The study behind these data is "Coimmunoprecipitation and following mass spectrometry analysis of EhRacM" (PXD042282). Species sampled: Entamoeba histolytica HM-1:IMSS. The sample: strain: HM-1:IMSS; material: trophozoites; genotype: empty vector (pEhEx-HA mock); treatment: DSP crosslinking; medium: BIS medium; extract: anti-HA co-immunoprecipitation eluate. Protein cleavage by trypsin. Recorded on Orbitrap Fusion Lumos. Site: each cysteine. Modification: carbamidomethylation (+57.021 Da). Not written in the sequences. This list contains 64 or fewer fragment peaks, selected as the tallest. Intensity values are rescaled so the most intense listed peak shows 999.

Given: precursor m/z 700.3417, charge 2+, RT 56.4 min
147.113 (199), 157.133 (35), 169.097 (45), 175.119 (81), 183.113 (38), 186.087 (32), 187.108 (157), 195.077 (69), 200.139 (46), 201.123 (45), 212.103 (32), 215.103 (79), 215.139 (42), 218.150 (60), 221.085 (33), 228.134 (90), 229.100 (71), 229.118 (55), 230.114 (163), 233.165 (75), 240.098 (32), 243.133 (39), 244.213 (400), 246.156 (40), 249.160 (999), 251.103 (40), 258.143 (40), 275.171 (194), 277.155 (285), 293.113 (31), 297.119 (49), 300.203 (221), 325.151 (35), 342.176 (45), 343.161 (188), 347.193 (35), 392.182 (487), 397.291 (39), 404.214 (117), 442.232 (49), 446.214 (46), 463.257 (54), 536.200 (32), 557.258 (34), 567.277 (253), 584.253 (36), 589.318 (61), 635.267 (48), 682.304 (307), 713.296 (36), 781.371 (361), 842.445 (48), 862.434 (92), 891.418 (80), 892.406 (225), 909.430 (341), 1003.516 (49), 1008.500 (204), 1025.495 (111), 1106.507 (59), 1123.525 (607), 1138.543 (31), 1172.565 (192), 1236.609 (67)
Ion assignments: 147.11 is y1 +K, 218.15 is y2 +A, 275.17 is y3 +G, 404.21 is y4 +E, 567.28 is y5 +Y, 682.30 is y6 +D, 781.37 is y7 +V, 909.43 is y8 +Q, 1008.50 is y9 +V, 1123.53 is y10 +D, 1236.61 is y11 +L, 277.16 is b2 +YL, 392.18 is b3 +D, 200.14 is y2-H2O, 201.12 is y2-NH3, 258.14 is y3-NH3, 891.42 is y8-H2O, 892.41 is y8-NH3, 446.21 is y8-H2O++, 1106.51 is y10-NH3, 249.16 is a2, 187.11 is internal DV-CO, 215.10 is internal DV, 228.13 is internal VQ, 229.12 is internal LD, 293.11 is internal YE, 343.16 is internal DVQ, 442.23 is internal DVQV
Match: YLDVQVDYEGAK, 99%
PTMs: none
Formula: C63H94N14O22
Theoretical neutral mass: 1398.6667 Da
Mass error: +1.5 ppm
Explained intensity: 69%
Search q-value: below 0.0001
Order taken from the database: none